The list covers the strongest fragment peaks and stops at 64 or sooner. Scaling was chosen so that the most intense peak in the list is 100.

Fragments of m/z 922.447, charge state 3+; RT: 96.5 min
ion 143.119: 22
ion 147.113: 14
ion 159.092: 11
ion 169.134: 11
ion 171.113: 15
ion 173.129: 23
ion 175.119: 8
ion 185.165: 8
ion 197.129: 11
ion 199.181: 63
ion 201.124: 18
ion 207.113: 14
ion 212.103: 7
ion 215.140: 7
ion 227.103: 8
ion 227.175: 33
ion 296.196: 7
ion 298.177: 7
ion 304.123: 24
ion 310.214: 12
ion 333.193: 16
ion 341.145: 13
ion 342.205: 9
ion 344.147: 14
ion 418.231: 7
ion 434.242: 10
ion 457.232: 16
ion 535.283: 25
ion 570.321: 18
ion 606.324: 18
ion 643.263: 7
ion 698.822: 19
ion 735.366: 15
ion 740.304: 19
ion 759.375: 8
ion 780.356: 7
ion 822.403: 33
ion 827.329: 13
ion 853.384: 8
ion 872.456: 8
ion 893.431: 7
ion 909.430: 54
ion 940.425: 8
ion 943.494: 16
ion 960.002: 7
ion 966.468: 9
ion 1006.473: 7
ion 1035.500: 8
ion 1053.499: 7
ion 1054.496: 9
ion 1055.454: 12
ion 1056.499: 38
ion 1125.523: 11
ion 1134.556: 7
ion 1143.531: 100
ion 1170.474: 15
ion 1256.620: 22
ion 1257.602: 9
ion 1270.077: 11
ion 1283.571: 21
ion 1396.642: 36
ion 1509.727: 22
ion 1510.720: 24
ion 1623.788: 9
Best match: ILDDLSPHDQFDLISFSSEATTWK
Match confidence: 99%
Not ruled out: none
PTMs: none
Calculated mass: 2764.3232 Da
Share of listed intensity explained: 67%
Cleavages seen: 18 of 23
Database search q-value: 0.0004
From protein: Inter-alpha-trypsin inhibitor heavy chain H4 (ITIH4, Q3T052)
Order taken from the database: S6-D9, F11-D12
What each peak is:
mz,ion
147.113,y(1)
159.092,imm. W
173.129,internal LS-CO
199.181,a(2)
201.124,internal LS
227.175,b(2)
298.177,internal LSP
333.193,y(2)
342.205,b(3)
344.147,internal LDD
434.242,y(3)
457.232,b(4)
535.283,y(4)
570.321,b(5)
606.324,y(5)
698.822,b(12)²⁺
735.366,y(6)
740.304,internal PHDQFD
822.403,y(7)
909.430,y(8)
1006.473,b(9)
1056.499,y(9)
1125.523,y(10)-H2O
1134.556,b(10)
1143.531,y(10)
1256.620,y(11)
1270.077,y(22)²⁺
1396.642,b(12)
1509.727,b(13)
1510.720,b(13) M+1

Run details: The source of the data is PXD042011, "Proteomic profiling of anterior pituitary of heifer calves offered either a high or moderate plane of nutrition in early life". The sample was prepared from Bos taurus. Conditions of this sample: material: anterior pituitary; time: 21 weeks of age. Protease used: trypsin. Spectra were acquired by HCD fragmentation; the instrument was Q Exactive HF.